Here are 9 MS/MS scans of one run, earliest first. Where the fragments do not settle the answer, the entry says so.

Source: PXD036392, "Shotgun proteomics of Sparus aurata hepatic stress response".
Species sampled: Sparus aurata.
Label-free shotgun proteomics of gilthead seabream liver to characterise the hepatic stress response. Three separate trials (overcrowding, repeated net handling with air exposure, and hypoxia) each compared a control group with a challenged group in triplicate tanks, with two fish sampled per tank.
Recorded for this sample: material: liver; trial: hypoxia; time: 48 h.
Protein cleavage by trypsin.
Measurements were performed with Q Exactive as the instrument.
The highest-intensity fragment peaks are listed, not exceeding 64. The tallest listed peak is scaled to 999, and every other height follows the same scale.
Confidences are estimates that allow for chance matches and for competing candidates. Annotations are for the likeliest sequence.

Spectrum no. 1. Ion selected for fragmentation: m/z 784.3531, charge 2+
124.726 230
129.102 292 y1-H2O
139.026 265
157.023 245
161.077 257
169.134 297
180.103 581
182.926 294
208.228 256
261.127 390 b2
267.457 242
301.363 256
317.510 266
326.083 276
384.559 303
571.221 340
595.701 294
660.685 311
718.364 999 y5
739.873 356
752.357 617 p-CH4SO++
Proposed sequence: IM(+15.99)QQMSDHRYDK [possible, 55%]; or something unlisted [possible, 45%]

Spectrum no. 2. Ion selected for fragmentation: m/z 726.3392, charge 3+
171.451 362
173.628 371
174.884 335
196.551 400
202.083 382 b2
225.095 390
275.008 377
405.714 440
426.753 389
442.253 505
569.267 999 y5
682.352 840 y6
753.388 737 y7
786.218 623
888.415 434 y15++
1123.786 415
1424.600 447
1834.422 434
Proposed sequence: NSSITREEQDTYAIGSYSR [probable, 90%]
Formula: C90H141N27O36 | Order not shown by the fragments: N1-S2, S3-I4, T5-Y12, G15-R19

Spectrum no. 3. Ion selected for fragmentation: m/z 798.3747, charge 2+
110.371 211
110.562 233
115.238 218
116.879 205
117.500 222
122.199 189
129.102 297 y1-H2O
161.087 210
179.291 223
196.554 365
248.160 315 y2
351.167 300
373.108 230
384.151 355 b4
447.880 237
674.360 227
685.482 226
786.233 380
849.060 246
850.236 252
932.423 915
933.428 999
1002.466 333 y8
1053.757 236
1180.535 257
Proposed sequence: (-17.03)-QSQGPLSEHTNWTK [possible, 60%]; or something unlisted [possible, 40%]

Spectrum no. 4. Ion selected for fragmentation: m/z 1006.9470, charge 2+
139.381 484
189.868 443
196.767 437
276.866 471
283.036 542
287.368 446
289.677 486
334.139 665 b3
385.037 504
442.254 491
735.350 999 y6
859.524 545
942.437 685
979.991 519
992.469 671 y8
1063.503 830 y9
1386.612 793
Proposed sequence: FDASGTEGNAAAWTTEEQK [possible, 60%]; or something unlisted [possible, 40%]

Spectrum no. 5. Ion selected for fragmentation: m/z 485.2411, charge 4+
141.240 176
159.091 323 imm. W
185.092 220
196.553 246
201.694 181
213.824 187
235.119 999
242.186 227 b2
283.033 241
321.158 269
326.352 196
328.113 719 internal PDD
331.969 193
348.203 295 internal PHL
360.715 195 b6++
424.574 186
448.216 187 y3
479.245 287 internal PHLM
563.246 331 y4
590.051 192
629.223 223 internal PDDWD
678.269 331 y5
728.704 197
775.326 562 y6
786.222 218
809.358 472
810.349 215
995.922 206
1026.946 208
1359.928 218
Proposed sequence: LKPHLMSQDIPDDWDK [probable, 90%]
Formula: C86H132N22O27S | Order not shown by the fragments: L1-K2, P3-M6, S7-I10, W14-K16

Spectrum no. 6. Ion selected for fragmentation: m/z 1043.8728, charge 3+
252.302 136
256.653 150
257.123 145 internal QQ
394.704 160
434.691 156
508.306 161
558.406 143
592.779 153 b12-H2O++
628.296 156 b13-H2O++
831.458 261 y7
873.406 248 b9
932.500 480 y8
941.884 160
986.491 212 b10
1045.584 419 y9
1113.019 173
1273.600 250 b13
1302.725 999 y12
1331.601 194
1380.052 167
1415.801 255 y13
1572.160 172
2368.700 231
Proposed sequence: KGTNAESGQLDTAGQQQLGSILTSQQEVLK [probable, 90%]
Formula: C130H221N39O50 | Order not shown by the fragments: K1-Q9, D11-A13, G14-Q17, G19-I21, S24-K30

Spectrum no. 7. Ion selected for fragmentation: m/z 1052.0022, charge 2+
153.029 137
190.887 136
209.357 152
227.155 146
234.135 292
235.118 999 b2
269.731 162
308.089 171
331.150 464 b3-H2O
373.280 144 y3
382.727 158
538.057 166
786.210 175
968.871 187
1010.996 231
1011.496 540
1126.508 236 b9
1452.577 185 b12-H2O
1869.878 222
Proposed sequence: HPNYNSWNIDNDIM(+15.99)LIK [possible, 60%]; or something unlisted [possible, 40%]

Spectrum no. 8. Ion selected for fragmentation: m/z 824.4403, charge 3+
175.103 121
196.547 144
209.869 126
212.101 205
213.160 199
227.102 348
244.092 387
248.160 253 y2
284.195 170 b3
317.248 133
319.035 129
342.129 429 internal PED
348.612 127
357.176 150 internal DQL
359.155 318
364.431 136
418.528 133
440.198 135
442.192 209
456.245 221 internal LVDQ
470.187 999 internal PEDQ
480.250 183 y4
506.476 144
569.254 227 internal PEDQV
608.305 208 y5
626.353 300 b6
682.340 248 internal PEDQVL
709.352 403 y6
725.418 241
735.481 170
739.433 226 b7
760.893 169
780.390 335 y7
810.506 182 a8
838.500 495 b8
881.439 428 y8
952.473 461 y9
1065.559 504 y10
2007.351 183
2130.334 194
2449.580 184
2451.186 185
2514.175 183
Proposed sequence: IGLVDQLVPEDQVLATATQTMTK [confident, 99%]
Formula: C107H183N27O37S | Order not shown by the fragments: I1-L3, V4-Q6, P9-V13, T20-M21, T22-K23

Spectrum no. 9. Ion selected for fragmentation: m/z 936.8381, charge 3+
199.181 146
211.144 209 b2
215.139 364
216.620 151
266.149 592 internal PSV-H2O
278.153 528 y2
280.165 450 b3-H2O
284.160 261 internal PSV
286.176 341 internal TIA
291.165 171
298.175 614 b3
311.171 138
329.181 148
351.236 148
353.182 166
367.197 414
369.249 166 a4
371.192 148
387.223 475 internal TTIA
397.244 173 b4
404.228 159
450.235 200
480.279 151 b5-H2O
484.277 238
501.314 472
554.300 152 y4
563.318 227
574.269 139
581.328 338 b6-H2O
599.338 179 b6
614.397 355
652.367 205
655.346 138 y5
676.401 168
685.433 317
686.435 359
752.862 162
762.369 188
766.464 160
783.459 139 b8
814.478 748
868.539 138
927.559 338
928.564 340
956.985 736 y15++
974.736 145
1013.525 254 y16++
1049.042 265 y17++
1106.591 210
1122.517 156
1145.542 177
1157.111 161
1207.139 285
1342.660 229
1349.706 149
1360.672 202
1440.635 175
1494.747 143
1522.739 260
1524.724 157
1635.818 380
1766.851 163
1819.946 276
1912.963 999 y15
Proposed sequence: LPSVTTIAIPEGYNWRELLTYIMK [probable, 90%]
Formula: C131H206N30O36S | Order not shown by the fragments: L1-P2, P10-L19, Y21-I22, M23-K24
Likely co-fragmented peptide: ISQIQEYVDYNGGPGVQHIALNTSDIIEAIVNLR/4 at m/z 935.74, with 329.181 (b3); 501.314 (y4); 614.397 (y5); 685.433 (y6); 814.478 (y7); 927.559 (y8)